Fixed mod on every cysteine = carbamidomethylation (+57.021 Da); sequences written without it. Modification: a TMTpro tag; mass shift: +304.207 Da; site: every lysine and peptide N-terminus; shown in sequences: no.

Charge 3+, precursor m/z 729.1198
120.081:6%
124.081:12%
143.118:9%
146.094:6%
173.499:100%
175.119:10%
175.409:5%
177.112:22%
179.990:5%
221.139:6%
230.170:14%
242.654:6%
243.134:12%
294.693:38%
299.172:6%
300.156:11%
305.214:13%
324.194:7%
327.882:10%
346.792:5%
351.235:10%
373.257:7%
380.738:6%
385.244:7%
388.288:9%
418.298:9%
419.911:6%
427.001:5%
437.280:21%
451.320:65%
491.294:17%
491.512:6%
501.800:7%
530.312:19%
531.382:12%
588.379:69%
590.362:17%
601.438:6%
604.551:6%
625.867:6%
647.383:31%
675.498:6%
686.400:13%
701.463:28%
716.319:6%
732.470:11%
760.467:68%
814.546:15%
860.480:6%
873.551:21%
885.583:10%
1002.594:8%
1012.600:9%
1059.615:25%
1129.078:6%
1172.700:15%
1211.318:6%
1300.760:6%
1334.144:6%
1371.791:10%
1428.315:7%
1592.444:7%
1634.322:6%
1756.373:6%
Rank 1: WVGILEGLQAILHK
Posterior probability: 90%
Also possible: -
Modified residues: only the fixed ones; Molecular formula: C91[13C]14H171N21[15N]4O24; Bonds covered: 13 of 13; Protein's organism: Rattus norvegicus; Residues whose order the peaks leave open: none
Ion assignments:
* 451.320 = y1
* 588.379 = y2
* 294.693 = y2(2+)
* 701.463 = y3
* 351.235 = y3(2+)
* 814.546 = y4
* 885.583 = y5
* 491.294 = b1
* 590.362 = b2
* 647.383 = b3
* 760.467 = b4
* 873.551 = b5
* 1002.594 = b6
* 1059.615 = b7
* 1172.700 = b8
* 1300.760 = b9
* 1371.791 = b10
* 732.470 = a4
* 243.134 = int LE
* 299.172 = int GLQ
* 300.156 = int LEG
* 305.214 = intact tag

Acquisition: Organism: Rattus norvegicus. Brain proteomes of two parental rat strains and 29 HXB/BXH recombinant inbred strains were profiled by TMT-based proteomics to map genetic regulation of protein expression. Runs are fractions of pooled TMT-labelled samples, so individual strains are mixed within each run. Sample details: material: whole brain. Proteolysis: trypsin. Tandem mass spectra were obtained on Orbitrap Fusion by means of HCD fragmentation.